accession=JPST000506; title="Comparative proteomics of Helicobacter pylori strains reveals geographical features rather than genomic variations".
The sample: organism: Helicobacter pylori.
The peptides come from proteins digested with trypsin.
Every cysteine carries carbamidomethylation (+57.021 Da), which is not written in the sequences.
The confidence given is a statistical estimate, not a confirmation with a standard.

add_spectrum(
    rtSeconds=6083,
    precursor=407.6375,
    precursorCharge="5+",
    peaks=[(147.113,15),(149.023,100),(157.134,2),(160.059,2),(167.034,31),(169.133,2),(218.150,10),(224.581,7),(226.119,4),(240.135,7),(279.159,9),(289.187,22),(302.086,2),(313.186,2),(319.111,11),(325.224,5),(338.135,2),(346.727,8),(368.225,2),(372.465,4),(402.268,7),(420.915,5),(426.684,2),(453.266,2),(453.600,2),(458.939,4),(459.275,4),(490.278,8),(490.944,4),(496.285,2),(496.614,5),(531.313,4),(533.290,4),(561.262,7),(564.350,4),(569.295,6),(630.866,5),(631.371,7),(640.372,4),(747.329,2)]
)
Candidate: EKKPVKPVKEDPQELAAK
Match confidence: 90%
Chemical formula: C91H156N24O28; Theoretical neutral mass: 2033.1521 Da; Error: -0.5 ppm; Residues the ladder does not order: E1-Q13
Marked peaks: y1 (147.113), y2 (218.150), b2-H2O (240.135), y3 (289.187), int KPV (325.224), b6-H2O^2+ (346.727), b3-H2O (368.225), y4 (402.268), y5 (531.313), b5-H2O (564.350), int PVKED (569.295), b11-H2O^2+ (630.866), b11-H2O^2+ M+1 (631.371)